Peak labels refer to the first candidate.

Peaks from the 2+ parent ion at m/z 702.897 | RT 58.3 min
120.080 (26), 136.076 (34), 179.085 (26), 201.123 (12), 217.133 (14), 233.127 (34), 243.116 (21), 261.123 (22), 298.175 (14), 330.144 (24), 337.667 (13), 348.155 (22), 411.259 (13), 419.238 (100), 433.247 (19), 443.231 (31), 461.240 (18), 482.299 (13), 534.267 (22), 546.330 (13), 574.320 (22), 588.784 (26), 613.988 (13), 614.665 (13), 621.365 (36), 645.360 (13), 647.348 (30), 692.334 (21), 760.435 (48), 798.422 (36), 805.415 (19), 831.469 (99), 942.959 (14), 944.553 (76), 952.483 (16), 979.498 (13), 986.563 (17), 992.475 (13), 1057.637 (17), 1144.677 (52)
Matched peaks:
- 419.238: y3 +PFR
- 534.267: y4 +D
- 647.348: y5 +I
- 760.435: y6 +L
- 831.469: y7 +A
- 944.553: y8 +I
- 1057.637: y9 +I
- 1144.677: y10 +S
- 621.365: y11++ +P
- 261.123: b2 +YP
- 348.155: b3 +S
- 461.240: b4 +I
- 574.320: b5 +I
- 645.360: b6 +A
- 986.563: b9 +LID
- 243.116: b2-H2O
- 330.144: b3-H2O
- 443.231: b4-H2O
- 233.127: a2
- 433.247: a4
- 546.330: a5
- 201.123: SI internal
- 298.175: PSI internal
- 411.259: PSII internal
- 482.299: PSIIA internal
- 120.080: immonium F
- 136.076: immonium Y
Putative peptide: YPSIIALIDPFR
How sure: very strong, 99%
Elemental formula: C68H105N15O17
Monoisotopic mass: 1403.7813 Da
Bonds covered: 9 of 11
Measured neutral mass: 1403.779 Da
Order not fixed by the main ion series: P10-R12

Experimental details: Experimental condition: run type: standard. Dissociation method: HCD. Source: synthetic peptides.